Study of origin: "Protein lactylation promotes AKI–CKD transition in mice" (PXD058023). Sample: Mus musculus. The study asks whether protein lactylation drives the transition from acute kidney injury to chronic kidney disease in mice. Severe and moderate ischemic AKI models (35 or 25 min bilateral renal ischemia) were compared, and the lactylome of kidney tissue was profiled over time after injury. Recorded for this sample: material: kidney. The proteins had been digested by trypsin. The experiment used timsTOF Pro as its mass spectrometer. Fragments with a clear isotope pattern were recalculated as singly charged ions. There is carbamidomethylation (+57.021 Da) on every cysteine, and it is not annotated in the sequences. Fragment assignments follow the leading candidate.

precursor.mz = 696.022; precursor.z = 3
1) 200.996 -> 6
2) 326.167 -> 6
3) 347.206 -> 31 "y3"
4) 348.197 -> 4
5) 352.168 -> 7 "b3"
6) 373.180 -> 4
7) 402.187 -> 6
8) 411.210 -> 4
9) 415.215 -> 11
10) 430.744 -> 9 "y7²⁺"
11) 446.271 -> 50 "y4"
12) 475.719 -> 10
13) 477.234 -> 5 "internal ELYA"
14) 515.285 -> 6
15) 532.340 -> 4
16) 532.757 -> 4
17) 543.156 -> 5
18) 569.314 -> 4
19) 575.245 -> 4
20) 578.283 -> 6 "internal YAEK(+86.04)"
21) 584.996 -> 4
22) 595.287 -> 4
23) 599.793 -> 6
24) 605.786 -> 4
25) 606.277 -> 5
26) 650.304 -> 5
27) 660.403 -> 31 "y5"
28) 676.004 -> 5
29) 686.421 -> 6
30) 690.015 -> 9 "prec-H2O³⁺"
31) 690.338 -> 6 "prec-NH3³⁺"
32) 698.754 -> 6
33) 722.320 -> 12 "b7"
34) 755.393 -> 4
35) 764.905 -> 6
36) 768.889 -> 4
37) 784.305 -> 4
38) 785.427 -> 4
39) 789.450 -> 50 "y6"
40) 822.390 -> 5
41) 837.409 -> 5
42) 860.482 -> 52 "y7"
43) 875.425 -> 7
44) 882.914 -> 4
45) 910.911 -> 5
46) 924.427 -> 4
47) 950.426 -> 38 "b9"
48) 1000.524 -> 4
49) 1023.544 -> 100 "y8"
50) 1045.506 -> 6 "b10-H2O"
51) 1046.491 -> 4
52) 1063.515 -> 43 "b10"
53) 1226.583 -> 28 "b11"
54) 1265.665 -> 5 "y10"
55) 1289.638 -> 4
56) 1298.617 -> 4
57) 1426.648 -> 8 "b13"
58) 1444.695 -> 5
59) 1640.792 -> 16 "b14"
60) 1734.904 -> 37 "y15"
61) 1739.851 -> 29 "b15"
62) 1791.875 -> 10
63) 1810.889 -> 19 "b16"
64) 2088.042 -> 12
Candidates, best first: {"FGFPEGSVELYAEK(+86.04)VATR": "90%"}
PTMs: hydroxyisobutyrylation on K14; Molecular formula: C96H144N22O30; Calculated monoisotopic mass: 2085.0419 Da; Intensity explained: 73%; Cleavages seen: 11 of 17; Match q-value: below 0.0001; From protein: Small ribosomal subunit protein uS3 (Rps3, P62908); Organism: Mus musculus; Order not shown by the fragments: F1-F3, P4-S7, T17-R18